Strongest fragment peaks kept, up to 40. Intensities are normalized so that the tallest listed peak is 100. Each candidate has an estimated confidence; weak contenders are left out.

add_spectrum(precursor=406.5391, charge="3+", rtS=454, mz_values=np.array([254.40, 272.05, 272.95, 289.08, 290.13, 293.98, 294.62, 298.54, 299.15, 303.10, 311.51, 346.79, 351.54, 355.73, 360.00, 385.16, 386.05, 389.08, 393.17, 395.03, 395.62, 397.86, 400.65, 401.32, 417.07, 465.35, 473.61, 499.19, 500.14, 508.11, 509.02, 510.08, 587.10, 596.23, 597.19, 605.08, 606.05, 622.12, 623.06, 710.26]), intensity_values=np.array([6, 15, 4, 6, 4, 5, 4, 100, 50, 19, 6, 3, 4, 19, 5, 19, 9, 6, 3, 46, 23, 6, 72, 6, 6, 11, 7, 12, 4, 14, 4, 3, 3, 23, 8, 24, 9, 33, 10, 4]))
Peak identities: 272.05 = y(2), 298.54 = y(5)^2, 311.51 = b(6)^2, 473.61 = b(9)^2, 499.19 = y(4), 500.14 = y(4)+i, 596.23 = y(5), 597.19 = y(5)+i, 622.12 = b(6), 623.06 = b(6)+i
Peptide candidates: {"GYAQMAPVQPR": 0.75}

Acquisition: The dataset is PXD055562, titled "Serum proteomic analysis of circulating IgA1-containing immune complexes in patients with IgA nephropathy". The biological source of the sample is Homo sapiens. The digestion used trypsin. Data acquired on LTQ Orbitrap Velos. MS2 resolution: low (0.5 m/z tolerance).